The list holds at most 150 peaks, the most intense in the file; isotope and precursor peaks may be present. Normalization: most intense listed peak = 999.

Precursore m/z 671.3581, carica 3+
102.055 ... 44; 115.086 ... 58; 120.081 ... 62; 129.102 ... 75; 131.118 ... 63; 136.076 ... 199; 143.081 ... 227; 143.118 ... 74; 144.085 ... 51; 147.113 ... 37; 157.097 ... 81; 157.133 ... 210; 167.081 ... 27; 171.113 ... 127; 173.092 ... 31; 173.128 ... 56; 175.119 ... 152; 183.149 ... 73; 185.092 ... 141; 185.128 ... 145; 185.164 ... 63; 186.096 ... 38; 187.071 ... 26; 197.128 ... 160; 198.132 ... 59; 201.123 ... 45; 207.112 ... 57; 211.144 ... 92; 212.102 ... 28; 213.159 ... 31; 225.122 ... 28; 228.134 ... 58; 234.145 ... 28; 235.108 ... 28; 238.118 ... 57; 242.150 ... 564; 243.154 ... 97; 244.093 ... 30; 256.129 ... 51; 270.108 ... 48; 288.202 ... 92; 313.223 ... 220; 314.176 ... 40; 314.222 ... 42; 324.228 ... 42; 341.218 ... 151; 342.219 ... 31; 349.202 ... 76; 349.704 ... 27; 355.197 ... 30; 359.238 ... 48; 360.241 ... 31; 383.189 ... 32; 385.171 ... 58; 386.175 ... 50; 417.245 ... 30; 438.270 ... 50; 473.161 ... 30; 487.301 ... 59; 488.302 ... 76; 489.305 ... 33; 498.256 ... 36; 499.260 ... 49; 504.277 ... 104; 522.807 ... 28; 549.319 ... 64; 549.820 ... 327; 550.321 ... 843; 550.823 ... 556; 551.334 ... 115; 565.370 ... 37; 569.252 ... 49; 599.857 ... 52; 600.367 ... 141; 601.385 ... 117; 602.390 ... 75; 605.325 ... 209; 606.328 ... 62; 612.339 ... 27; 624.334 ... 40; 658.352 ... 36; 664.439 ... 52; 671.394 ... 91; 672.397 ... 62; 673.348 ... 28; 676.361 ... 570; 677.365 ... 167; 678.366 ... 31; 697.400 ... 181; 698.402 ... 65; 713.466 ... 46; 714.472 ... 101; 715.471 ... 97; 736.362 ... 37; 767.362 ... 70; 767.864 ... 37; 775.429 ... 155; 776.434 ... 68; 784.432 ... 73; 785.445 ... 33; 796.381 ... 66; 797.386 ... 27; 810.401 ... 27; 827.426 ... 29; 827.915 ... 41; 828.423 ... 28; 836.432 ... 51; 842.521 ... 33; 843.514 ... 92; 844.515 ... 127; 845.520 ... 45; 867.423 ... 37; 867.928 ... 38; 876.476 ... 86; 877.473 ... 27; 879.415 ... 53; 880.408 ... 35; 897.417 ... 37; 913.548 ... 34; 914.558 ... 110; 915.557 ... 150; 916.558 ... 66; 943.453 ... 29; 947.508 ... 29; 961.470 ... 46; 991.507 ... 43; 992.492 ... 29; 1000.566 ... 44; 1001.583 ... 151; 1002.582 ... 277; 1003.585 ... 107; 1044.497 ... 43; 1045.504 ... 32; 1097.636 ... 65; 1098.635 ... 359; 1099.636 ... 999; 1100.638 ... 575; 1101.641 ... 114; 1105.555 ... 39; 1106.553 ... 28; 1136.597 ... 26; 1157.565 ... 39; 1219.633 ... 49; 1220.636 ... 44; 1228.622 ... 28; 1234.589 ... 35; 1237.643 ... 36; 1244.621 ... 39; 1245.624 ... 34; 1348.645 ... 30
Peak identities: 102.055 is immonium E, 143.118 is a2, 171.113 is b2, 175.119 is y1, 228.134 is int(GAV), 242.150 is b3, 243.154 is b3 13C, 288.202 is y2, 313.223 is a4, 324.228 is int(PII), 341.218 is b4, 342.219 is b4 13C, 417.245 is y3, 438.270 is b5, 473.161 is int(NEND), 504.277 is y4, 605.325 is y5, 606.328 is y5 13C, 658.352 is y6-H2O, 664.439 is b7, 676.361 is y6, 677.365 is y6 13C, 678.366 is y6 13C2, 775.429 is y7, 776.434 is y7 13C, 827.426 is y15-H2O^2, 827.915 is y15-NH3^2, 828.423 is y15-NH3^2 13C, 836.432 is y15^2, 876.476 is y8, 877.473 is y8 13C, 991.507 is y9, 1105.555 is y10, 1106.553 is y10 13C, 1136.597 is b11, 1219.633 is b12-H2O, 1220.636 is b12-H2O 13C, 1234.589 is y11, 1237.643 is b12, 1348.645 is y12
Likeliest peptide: IGAVPIINENDTVATSEIR
P(correct): 99%
Next best: -
Mods: none; Formula: C86H146N24O31; Calculated monoisotopic mass: 2011.0586 Da; Precursor error: -3.0 ppm; Intensity explained: 27%; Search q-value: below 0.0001; Observed mass: 2011.052 Da; Residues whose order the peaks leave open: I1-G2
Likely interfering peptide: AAVPSAELLQAIR, 2+, precursor 669.89. Ions: 143.081 is b2, 359.238 is y3, 487.301 is y4, 713.466 is y6, 913.548 is y8, 1097.636 is y10

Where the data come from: Digested with trypsin. Instrument: Orbitrap Exploris 480 (fragmentation by HCD).